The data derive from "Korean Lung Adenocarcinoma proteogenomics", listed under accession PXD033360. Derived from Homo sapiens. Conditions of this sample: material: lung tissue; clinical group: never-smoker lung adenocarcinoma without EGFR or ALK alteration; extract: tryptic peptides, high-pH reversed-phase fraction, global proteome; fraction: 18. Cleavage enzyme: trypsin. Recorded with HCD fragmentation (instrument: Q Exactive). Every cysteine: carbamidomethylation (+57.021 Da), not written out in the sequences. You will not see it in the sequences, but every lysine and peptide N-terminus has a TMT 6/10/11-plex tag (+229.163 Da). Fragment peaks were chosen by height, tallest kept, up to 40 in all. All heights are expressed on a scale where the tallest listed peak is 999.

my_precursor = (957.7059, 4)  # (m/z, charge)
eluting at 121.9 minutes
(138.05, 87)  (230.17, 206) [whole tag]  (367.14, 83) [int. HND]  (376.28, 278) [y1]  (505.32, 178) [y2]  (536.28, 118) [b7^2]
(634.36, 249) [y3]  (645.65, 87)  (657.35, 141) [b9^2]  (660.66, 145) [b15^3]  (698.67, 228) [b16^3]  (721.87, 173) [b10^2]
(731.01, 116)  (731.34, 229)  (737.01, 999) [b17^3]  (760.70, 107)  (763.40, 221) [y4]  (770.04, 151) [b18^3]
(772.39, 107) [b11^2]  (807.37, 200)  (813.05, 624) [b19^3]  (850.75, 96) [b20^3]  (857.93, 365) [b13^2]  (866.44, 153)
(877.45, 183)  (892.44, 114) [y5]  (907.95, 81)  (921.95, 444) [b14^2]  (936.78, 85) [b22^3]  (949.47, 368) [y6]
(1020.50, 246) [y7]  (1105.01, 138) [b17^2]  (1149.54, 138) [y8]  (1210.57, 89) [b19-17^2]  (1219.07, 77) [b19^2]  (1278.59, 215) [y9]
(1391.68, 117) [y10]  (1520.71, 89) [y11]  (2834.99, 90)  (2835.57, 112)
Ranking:
1. VAQREEELEETGNQHNDVEIEEAGEEEEK	confident
Mods: only the fixed ones
Calculated mass: 3826.8023 Da
Precursor mass error: -2.0 ppm
Share of listed intensity explained: 82%
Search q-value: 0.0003
Source protein: Pinin (PNN, Q9H307)
Position in protein: 312-340
Protein's organism: Homo sapiens
Order not shown by the fragments: V1-E7, L8-E9, G12-N13